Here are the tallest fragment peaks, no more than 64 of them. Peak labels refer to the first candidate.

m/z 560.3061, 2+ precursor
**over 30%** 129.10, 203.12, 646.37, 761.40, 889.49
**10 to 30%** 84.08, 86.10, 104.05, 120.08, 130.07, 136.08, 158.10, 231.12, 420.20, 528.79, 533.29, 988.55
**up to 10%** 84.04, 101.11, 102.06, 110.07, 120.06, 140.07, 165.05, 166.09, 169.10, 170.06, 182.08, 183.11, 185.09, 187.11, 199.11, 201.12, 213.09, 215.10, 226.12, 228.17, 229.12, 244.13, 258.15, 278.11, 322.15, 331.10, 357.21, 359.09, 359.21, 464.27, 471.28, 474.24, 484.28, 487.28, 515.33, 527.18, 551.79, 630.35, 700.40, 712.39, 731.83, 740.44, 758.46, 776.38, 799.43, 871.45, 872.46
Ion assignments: immonium K-NH3 84.08; immonium L/I 86.10; immonium K 101.11; immonium M 104.05; internal DL-CO 201.12; a(2) 203.12; internal VK 228.17; internal DL 229.12; b(2) 231.12; internal KD 244.13; internal KDL 357.21; b(3) 359.21; y(3) 420.20; b(4) 474.24; y(4) 533.29; precursor-NH3++ 551.79; y(5) 646.37; b(6) 700.40; y(6) 761.40; y(7)-NH3 872.46; y(7) 889.49; y(8) 988.55
Possible peptides:
1. MVKDLINRM: 99%
Molecular formula: C47H86N14O13S2 | Precursor error: +3.2 ppm | Intensity explained: 66% | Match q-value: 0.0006 | Protein's organism: Homo sapiens | Order not shown by the fragments: N7-M9

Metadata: The biological material was derived from Homo sapiens. The sample: extract: MHC class I immunoprecipitated peptides. No digest: the peptides were measured without adding a protease. The mass spectrometer used for acquisition was orbitrap.